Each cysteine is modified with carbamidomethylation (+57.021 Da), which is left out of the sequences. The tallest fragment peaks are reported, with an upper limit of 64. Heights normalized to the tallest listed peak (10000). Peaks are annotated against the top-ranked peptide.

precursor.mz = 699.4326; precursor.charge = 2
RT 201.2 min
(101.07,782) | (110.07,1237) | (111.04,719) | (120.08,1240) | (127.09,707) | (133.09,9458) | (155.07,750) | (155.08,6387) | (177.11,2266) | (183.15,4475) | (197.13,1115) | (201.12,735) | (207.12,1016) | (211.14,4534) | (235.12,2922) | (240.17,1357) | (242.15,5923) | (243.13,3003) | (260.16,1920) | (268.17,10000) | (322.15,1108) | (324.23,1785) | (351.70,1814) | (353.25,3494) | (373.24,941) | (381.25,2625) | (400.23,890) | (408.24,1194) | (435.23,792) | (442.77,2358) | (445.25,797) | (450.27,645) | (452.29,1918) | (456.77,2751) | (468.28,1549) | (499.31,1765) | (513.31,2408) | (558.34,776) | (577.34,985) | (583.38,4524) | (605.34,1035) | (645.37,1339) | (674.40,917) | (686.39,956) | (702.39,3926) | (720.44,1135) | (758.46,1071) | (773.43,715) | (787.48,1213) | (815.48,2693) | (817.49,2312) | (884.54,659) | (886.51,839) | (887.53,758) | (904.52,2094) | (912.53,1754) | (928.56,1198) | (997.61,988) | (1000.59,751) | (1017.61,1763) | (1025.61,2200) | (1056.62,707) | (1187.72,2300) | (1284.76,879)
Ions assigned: 101.07 [imm(Q)], 110.07 [imm(H)], 127.09 [internal PG-CO], 155.08 [internal PG], 183.15 [a2], 201.12 [internal LS], 207.12 [internal PH-CO], 211.14 [b2], 235.12 [internal PH], 240.17 [a3], 242.15 [y2-H2O], 243.13 [y2-NH3], 260.16 [y2], 268.17 [b3], 322.15 [internal SPH], 324.23 [internal PLL], 353.25 [a4], 373.24 [y3], 381.25 [b4], 408.24 [b8++], 445.25 [internal PHPL], 452.29 [internal PLLQ], 456.77 [b9++], 468.28 [internal PGLLS], 513.31 [b10++], 558.34 [internal PHPLL], 583.38 [y5], 686.39 [internal PHPLLQ], 720.44 [y6], 787.48 [a8], 815.48 [b8], 817.49 [y7], 884.54 [a9], 886.51 [y8-H2O], 904.52 [y8], 912.53 [b9], 997.61 [a10], 1017.61 [y9], 1025.61 [b10], 1187.72 [y11], 1284.76 [y12]
ID: IPGLLSPHPLLQL
Reliability: secure
Matched intensity: 71%; Protein match: Fatty acid synthase (FASN, P49327); Neutral mass: 1396.851 Da; Order not fixed by the main ion series: Q12-L13

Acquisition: Organism(s): Homo sapiens. Fragmentation = HCD.